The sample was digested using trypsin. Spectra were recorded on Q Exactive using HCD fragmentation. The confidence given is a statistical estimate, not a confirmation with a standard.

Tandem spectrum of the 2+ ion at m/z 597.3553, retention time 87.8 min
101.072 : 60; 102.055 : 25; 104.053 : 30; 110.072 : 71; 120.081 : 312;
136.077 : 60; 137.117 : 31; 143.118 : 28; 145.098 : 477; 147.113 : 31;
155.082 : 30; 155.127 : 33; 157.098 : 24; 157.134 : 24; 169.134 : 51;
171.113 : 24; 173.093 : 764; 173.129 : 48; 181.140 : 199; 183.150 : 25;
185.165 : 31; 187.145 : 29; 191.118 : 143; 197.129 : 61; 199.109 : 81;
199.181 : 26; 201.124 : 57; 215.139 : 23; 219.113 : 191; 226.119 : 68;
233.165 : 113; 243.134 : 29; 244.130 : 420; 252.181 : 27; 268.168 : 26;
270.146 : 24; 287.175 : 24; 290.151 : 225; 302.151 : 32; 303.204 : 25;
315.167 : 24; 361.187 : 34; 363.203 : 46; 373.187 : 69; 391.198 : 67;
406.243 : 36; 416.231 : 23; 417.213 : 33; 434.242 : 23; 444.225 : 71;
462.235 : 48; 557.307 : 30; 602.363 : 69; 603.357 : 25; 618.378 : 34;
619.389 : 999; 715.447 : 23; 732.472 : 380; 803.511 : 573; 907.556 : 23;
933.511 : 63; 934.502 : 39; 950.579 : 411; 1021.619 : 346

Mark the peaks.
- immonium E, 102.055
- immonium F, 120.081
- a2, 145.098
- b2-H2O, 155.082
- int PV-CO, 169.134
- b2, 173.093
- y1, 181.140
- int AF-CO, 191.118
- int PV, 197.129
- int LE-CO, 215.139
- int AF, 219.113
- b3-H2O, 226.119
- int LE, 243.134
- b3, 244.130
- int AAF, 290.151
- int AAFA, 361.187
- a4, 363.203
- b4-H2O, 373.187
- b4, 391.198
- y3-NH3, 406.243
- a5, 434.242
- b5-H2O, 444.225
- b5, 462.235
- b6-H2O, 557.307
- y5-NH3, 602.363
- y5, 619.389
- y6-NH3, 715.447
- y6, 732.472
- y7, 803.511
- y8, 950.579
- y9, 1021.619

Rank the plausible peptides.
TAAFALPVLER(+6.02)
Certainty: 99%

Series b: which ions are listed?
b2, b3, b4 and b5.

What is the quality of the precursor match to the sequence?
The mass error is +4.1 ppm, as the calculated m/z is 597.3528.

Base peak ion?
m/z 619.389 is assigned as y5, that is, the last 5 residues (PVLER), charge 1+.

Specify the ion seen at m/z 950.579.
m/z 950.579 is due to y8, that is, the last 8 residues (FALPVLER), charge 1+.